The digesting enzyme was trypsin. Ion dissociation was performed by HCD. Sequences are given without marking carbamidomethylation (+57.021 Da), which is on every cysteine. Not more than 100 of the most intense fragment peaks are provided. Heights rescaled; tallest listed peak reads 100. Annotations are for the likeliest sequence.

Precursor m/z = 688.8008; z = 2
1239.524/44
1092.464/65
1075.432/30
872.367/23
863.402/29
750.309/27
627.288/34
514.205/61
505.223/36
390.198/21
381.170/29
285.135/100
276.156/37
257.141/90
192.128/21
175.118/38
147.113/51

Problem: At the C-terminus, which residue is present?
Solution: The residue is lysine (K).

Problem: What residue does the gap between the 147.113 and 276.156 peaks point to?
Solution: Peak-to-peak difference 129.043; matches glutamate (E), residue mass 129.043.

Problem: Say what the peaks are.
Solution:
y1 +K: 147.113
y2 +E: 276.156
y3 +N: 390.198
y4 +D: 505.223
y6 +NM: 750.309
y9 +NDI: 1092.464
y10 +F: 1239.524
b2 +HF: 285.135
b4 +ND: 514.205
b5 +I: 627.288
b7 +NM: 872.367
y9-NH3: 1075.432
b3-H2O: 381.170
a2: 257.141

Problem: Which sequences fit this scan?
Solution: HFNDINMDNEK (99%)

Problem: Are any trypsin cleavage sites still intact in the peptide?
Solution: There are none.

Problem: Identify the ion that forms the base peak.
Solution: m/z 285.135 is b2: the first 2 residues (HF), charge 1+.

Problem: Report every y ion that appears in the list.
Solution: y1, y2, y3, y4, y6, y9 and y10.

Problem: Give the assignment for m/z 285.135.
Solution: Ion b2 is the peak at m/z 285.135: the first 2 residues (HF), charge 1+.